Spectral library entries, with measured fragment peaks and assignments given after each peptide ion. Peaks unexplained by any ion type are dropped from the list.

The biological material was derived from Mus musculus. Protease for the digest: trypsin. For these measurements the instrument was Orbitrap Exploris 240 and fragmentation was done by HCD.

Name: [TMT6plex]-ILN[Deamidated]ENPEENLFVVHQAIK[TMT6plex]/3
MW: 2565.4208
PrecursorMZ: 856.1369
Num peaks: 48
110.070 55 imm. H
120.079 24 imm. F
199.105 9 int. PE-28
212.099 3 int. NP
216.095 3 int. EN-28
226.079 3 int. EN-18
227.099 18 int. PE
230.166 47 tag ion
237.131 6 int. VH
244.089 5 int. EN
247.141 3 int. FV
266.121 8 int. HQ
313.182 3 int. QAI
315.254 10 a1
336.198 3 int. VVH
337.157 4 int. HQA
343.249 18 b1
356.140 16 int. PEE
376.270 49 y1
413.254 12 y5^2
450.238 4 int. HQAI
456.331 7 b2
470.181 17 int. ENPE
489.353 27 y2
560.388 61 y3
571.356 22 b3
583.264 4 int. PEENL
670.434 7 y4-18
671.418 17 y4-17
688.444 47 y4
700.396 21 b4
786.443 6 a5
796.428 4 b5-18
797.410 3 b5-17
814.437 100 b5
825.501 36 y5
924.566 22 y6
1023.634 8 y7
1040.528 15 b7
1141.575 3 a8
1169.571 17 b8
1170.699 6 y8
1266.591 3 b9-17
1283.610 28 b9
1396.694 11 b10
1543.765 5 b11
1642.834 3 b12
1643.839 4 b12 isotope
Chance of being right: 99%

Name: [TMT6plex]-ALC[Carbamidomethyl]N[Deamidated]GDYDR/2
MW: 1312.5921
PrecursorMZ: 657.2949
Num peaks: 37
112.085 12 imm. R-17
133.041 8 imm. C(cam)
136.074 40 imm. Y
158.090 19 y1-17
175.116 98 y1
230.166 60 tag ion
251.098 5 int. DY-28
273.115 13 y2-17
273.208 16 a1
279.093 6 int. DY
288.078 6 int. N[Deamidated]GD
290.141 4 y2
301.202 35 b1
386.290 7 a2
414.285 23 b2
436.177 10 y3-17
448.106 4 int. C[Carbamidomethyl]N[Deamidated]GD
451.139 4 int. N[Deamidated]GDY
453.202 68 y3
546.318 9 a3
551.202 4 y4-17
568.227 5 y4
574.314 18 b3
608.221 5 y5-17
625.248 100 y5
689.338 45 b4
718.363 3 a5
722.262 9 y6-18
723.243 7 y6-17
740.272 20 y6
746.359 6 b5
861.383 40 b6
883.274 3 y7-17
900.301 9 y7
1013.384 5 y8
1024.443 4 b7
1139.471 9 b8
Chance of being right: 99%

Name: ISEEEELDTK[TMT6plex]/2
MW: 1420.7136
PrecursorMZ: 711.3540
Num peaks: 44
173.126 12 a2
183.110 17 b2-18
189.084 12 int. SE-28
199.068 7 int. SE-18
201.120 11 b2
215.136 4 int. EL-28
217.079 30 int. SE
225.120 2 int. EL-18
230.167 33 tag ion
231.094 10 int. EE-28
241.078 28 int. EE-18
243.130 3 int. EL
259.088 32 int. EE
312.151 16 b3-18
328.109 8 int. SEE-18
330.161 4 b3
346.119 22 int. SEE
354.160 3 int. EEL-18
370.119 10 int. EEE-18
372.171 2 int. EEL
376.270 35 y1
388.129 11 int. EEE
431.206 2 a4
441.191 4 b4-18
459.201 4 b4
459.306 5 y2-18
475.160 9 int. SEEE
477.316 100 y2
570.232 2 b5-18
574.330 10 y3-18
588.242 3 b5
592.341 91 y3
687.412 5 y4-18
705.422 61 y4
816.453 12 y5-18
834.463 40 y5
945.492 10 y6-18
963.503 24 y6
1074.533 5 y7-18
1092.543 14 y7
1203.578 3 y8-18
1221.584 5 y8
1290.611 2 y9-18
1308.617 6 y9
Chance of being right: 99%

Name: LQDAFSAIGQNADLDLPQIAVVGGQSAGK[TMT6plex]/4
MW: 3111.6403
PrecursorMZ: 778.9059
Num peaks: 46
120.079 28 imm. F
158.090 8 int. GQ-28
159.074 10 int. SA
185.125 9 int. AI
186.084 24 int. GQ
187.069 7 int. DA
198.121 10 int. PQ-28
201.120 12 int. DL-28
214.151 6 a2
225.120 5 b2-17
226.115 81 int. PQ
229.115 13 int. DL
230.166 36 tag ion
242.146 17 b2
243.104 8 int. QN
244.088 12 int. QD
272.156 6 int. SAI
299.167 6 int. IGQ
300.126 6 int. GQN
301.109 7 int. NAD
315.125 6 int. QDA
334.135 10 int. DAF
339.198 41 int. LPQ
344.140 7 int. DLD
357.171 19 b3
371.161 5 int. GQNA
376.270 58 y1
410.233 35 int. PQIA
428.208 6 b4
433.291 100 y2
454.221 6 int. DLPQ
462.192 6 int. QDAF
504.326 66 y3
509.299 24 int. PQIAV
591.357 76 y4
608.365 8 int. PQIAVV
644.293 9 b6-18
719.412 12 y5
733.339 11 b7
776.433 28 y6
815.441 9 y7-18
833.452 95 y7
846.421 12 b8
932.521 50 y8
1031.588 18 y9
1102.625 18 y10
Chance of being right: 99%